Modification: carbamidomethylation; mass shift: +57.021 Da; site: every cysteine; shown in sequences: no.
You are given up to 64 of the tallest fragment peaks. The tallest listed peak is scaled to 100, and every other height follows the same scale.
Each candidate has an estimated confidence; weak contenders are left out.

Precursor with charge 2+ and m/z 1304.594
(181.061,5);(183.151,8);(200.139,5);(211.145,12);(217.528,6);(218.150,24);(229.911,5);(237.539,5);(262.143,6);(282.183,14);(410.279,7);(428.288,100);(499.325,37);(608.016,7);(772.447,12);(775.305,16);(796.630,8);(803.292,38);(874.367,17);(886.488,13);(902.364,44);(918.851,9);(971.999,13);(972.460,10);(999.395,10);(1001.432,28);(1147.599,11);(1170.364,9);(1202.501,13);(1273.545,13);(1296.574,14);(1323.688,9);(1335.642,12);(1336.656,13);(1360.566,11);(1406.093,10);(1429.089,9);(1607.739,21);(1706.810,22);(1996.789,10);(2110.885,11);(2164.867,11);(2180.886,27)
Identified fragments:
y2 +AK 218.150
y4 +PL 428.288
y5 +A 499.325
y7 +CL 772.447
y8 +N 886.488
y12 1335.642
y15 +SNA 1607.739
y16 +V 1706.810
b7 803.292
b8 +V 902.364
b9 +V 1001.432
b11 +SN 1202.501
b12 +A 1273.545
b13 +S 1360.566
b18 1996.789
b20 +LA 2180.886
y2-H2O 200.139
y4-H2O 410.279
a7 775.305
a8 874.367
PL-CO internal 183.151
PL internal 211.145
LAP internal 282.183
y12 13C 1336.656
Suggested sequence: YDASNDHVVSNASCTTNCLAPLAK
Est. probability: 0.99
Runners-up: none close
Mods: only the fixed ones; Calculated mass: 2607.1694 Da; Cleavages seen: 12 of 23; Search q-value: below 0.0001

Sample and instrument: The peptides result from digestion with trypsin. Fragmentation was done with HCD.